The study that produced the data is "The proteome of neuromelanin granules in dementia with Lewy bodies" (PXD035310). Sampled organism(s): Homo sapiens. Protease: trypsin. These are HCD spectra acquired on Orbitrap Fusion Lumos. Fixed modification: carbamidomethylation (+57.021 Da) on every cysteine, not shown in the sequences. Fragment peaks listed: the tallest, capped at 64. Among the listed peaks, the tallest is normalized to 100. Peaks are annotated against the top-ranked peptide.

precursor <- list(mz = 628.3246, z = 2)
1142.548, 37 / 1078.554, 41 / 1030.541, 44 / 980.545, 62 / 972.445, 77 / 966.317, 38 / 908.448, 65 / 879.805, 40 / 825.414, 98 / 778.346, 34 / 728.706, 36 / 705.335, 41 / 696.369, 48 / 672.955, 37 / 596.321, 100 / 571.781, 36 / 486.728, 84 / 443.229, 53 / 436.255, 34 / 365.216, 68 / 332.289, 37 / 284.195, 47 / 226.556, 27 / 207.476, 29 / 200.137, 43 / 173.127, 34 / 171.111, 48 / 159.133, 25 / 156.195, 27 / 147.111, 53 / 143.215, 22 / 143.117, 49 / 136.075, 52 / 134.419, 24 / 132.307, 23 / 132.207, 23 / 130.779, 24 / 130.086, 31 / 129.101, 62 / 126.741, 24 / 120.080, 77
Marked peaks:
mz,ion
596.321,parent-CH4SO(2+)
825.414,y7
486.728,y8(2+)
972.445,y8
120.080,Imm-F
365.216,y3
908.448,y8-CH4SO
129.101,y1-H2O
147.111,y1
143.117,a2
696.369,y6
171.111,b2
284.195,b3
200.137,y2-H2O
1078.554,y10-CH4SO
1142.548,y10
571.781,y10(2+)
436.255,y4
130.086,y1-NH3
Peptide matches:
#1 LGLM[+15.9949]EM[+15.9949]IAFAK, very high, 99%
PTMs: oxidation on M4 and oxidation on M6 | Formula: C56H94N12O16S2 | Mass error: -0.5 ppm | Share of listed intensity explained: 59% | Cleavages seen: 8 of 10 | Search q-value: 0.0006 | Taxon: Homo sapiens | Order taken from the database: M6-I7, F9-A10